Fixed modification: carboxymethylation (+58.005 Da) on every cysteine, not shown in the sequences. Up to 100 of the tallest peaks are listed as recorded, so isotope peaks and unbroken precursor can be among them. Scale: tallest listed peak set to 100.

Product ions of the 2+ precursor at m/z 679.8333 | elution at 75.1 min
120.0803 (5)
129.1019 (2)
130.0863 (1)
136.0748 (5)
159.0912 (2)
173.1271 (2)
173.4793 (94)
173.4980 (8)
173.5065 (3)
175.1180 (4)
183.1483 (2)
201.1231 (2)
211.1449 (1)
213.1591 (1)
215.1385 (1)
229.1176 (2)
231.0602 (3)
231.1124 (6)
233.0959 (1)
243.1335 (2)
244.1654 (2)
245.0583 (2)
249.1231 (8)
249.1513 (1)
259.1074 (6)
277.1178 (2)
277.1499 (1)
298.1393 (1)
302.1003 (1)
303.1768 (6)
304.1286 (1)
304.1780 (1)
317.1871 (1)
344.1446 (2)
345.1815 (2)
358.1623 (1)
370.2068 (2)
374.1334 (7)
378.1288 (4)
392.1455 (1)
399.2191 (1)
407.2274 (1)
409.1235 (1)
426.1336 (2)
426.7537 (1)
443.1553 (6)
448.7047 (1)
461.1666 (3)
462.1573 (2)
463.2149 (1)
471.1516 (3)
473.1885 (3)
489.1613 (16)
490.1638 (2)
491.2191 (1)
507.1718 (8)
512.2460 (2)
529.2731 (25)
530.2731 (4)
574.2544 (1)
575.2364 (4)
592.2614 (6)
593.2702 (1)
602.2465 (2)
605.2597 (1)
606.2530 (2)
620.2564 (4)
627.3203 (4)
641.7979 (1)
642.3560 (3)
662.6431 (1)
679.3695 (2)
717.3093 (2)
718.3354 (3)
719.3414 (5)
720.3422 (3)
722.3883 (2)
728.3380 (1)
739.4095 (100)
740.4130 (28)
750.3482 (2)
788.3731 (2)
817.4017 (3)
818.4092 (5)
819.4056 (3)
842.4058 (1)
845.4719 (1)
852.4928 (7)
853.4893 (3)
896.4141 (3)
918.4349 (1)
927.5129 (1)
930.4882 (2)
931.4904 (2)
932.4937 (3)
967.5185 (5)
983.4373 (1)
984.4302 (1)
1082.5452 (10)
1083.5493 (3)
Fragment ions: 739.41 -> y6, 740.41 -> y6 iso1, 529.27 -> y4, 489.16 -> b4-H2O, 1082.55 -> y9, 249.12 -> a2, 507.17 -> b4, 852.49 -> y7, 374.13 -> b3-H2O, 303.18 -> y2, 259.11 -> b2-H2O, 592.26 -> a5, 967.52 -> y8, 120.08 -> imm(F), 530.27 -> y4 iso1, 378.13 -> int. FDD, 620.26 -> b5, 175.12 -> y1, 642.36 -> y5, 231.06 -> int. DD, 1083.55 -> y9 iso1, 853.49 -> y7 iso1, 344.14 -> int. DDL, 490.16 -> b4-H2O iso1, 722.39 -> y6-NH3, 183.15 -> int. LP-CO, 201.12 -> int. DL-CO, 370.21 -> y6²⁺, 512.25 -> y4-NH3, 277.12 -> b2, 229.12 -> int. DL, 602.25 -> b5-H2O, 717.31 -> b6, 593.27 -> a5 iso1, 304.18 -> y2 iso1, 426.75 -> y7²⁺, 392.15 -> b3, 211.14 -> int. LP
Proposed peptide: EFDDLPLPEQR
Assignment confidence: confident
Next best: none close
Mass error: +0.5 ppm; Cleavages seen: 8 of 10; Stretches of unproven order: E1-F2, P8-E9
Probable co-eluting peptide: CTYLVLDEADR (2+), giving 426.13 -> b3, 718.34 -> y6, 817.40 -> y7, 930.49 -> y8

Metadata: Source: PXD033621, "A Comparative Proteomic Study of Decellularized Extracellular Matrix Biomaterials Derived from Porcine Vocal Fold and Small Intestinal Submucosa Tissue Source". The sample under study is from Sus scrofa. Experimental condition: material: vocal fold; treatment: decellularized. The protease here was trypsin. Tandem mass spectra were obtained on Orbitrap Fusion.